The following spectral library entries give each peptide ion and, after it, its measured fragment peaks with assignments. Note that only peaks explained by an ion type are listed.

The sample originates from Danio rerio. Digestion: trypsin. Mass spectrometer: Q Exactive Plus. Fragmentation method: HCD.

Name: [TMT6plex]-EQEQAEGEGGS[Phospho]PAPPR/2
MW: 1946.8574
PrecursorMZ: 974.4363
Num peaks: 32
175.12 4 y1
230.17 4 intact tag
272.17 1 y2
331.22 2 a1
351.21 2 y3-H2O
352.20 7 y3-NH3
359.21 6 b1
369.22 22 y3
487.27 3 b2
537.31 25 y5
588.32 1 a3
616.31 5 b3
720.37 3 y8-H3PO4
744.37 4 b4
815.41 3 b5
818.35 1 y8
906.44 3 y10-H3PO4
925.44 100 prec-H3PO4(2+)
944.45 6 b6
965.43 2 prec-H2O(2+)
1001.47 1 b7
1035.48 1 y11-H3PO4
1106.52 1 y12-H3PO4
1130.51 4 b8
1187.53 1 b9
1234.57 1 y13-H3PO4
1244.55 1 b10
1313.57 9 b11-H3PO4
1363.62 1 y14-H3PO4
1481.66 4 b13-H3PO4
1491.67 1 y15-H3PO4
1579.64 2 b13
Confidence: 99%

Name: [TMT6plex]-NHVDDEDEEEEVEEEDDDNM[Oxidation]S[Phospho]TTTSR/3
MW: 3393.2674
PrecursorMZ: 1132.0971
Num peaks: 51
102.05 11 immonium E
175.12 16 y1
201.12 4 internal EV-CO
229.12 5 internal EV
241.08 20 internal EE-H2O
245.08 6 internal DE
259.09 22 internal EE
262.15 22 y2
340.15 5 internal EEV-H2O
344.21 8 b1
348.19 4 b4(2+)
358.16 11 internal EEV
363.20 18 y3
370.12 10 internal EEE-H2O
374.12 5 internal EDE
388.13 12 internal EEE
405.70 16 b5(2+)
464.24 20 y4
470.22 12 b6(2+)
481.27 13 b2
518.73 4 b7-H2O(2+)
527.73 53 b7(2+)
565.29 14 y5
580.34 27 b3
592.25 56 b8(2+)
634.31 11 y6-H3PO4
647.77 8 b9-H2O(2+)
656.77 69 b9(2+)
695.36 16 b4
712.29 11 b10-H2O(2+)
721.30 83 b10(2+)
732.29 8 y6
776.81 19 b11-H2O(2+)
781.35 6 y7-H3PO4
785.82 100 b11(2+)
810.39 19 b5
835.35 11 b12(2+)
895.38 5 y8-H3PO4
899.87 7 b13(2+)
939.43 14 b6
1010.41 5 y9-H3PO4
1054.46 24 b7
1108.40 4 y9
1109.39 5 y9 13C
1125.44 6 y10-H3PO4
1183.50 18 b8
1223.42 6 y10
1240.47 11 y11-H3PO4
1312.54 13 b9
1369.50 6 y12-H3PO4
1570.63 7 b11
Confidence: 95%

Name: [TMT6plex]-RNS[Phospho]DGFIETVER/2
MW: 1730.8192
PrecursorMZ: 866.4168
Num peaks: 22
112.09 2 immonium R-NH3
175.12 11 y1
230.17 3 intact tag
287.13 1 y2-NH3
386.27 3 b1
500.31 1 b2
504.28 4 y4
569.33 3 b3-H3PO4
633.32 1 y5
684.36 6 b4-H3PO4
782.33 4 b4
817.42 71 prec-H3PO4(2+)
817.93 100 prec-H3PO4(2+) 13C
857.40 2 prec-H2O(2+)
857.90 4 prec-NH3(2+)
932.48 2 y8-H2O
950.49 12 y8
1065.52 2 y9
1130.58 1 b8-H3PO4
1134.54 1 y10-H3PO4
1248.57 1 y11-H3PO4
1459.73 2 b11-H3PO4
Confidence: 99%